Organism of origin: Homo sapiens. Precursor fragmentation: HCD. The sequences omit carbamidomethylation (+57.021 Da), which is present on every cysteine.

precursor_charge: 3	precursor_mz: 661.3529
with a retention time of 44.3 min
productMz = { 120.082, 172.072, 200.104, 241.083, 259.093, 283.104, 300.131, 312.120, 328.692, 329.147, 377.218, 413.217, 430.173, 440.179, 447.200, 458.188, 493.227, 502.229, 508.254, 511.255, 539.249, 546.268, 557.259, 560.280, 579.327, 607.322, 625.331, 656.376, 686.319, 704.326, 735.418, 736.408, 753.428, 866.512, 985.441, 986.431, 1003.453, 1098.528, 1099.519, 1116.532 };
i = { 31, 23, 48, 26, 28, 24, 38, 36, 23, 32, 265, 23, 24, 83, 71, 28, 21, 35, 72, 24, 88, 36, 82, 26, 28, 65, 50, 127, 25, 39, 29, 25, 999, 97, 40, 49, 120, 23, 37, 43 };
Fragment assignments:
- y6, 656.376
- y6++, 328.692
- y7 +P, 753.428
- y7++, 377.218
- y8 +I, 866.512
- b2 +Q(deam)E, 259.093
- b4 +AQ, 458.188
- b5 +V, 557.259
- b6 +F, 704.326
- b9 +GNQ, 1003.453
- b10 +L, 1116.532
- y7-NH3, 736.408
- b2-H2O, 241.083
- b3-H2O, 312.120
- b4-H2O, 440.179
- b5-H2O, 539.249
- b6-H2O, 686.319
- b9-H2O, 985.441
- b9-NH3, 986.431
- b10-H2O, 1098.528
- b10-NH3, 1099.519
- int GN, 172.072
- int AQ, 200.104
- int GNQ, 300.131
- int EAQ, 329.147
- int GNQL, 413.217
- int FGNQ, 447.200
- int PPNAQ, 508.254
- int PPNAQV, 607.322
- imm(F), 120.082
ID: Q(deam)EAQVFGNQLIPPNAQVK
Reliability: likely, 65%
Alternative assignments: QEAQ(deam)VFGNQLIPPNAQVK (unlikely, 25%)
Protein: Acylglycerol kinase, mitochondrial (AGK, Q53H12) | Location: 44-61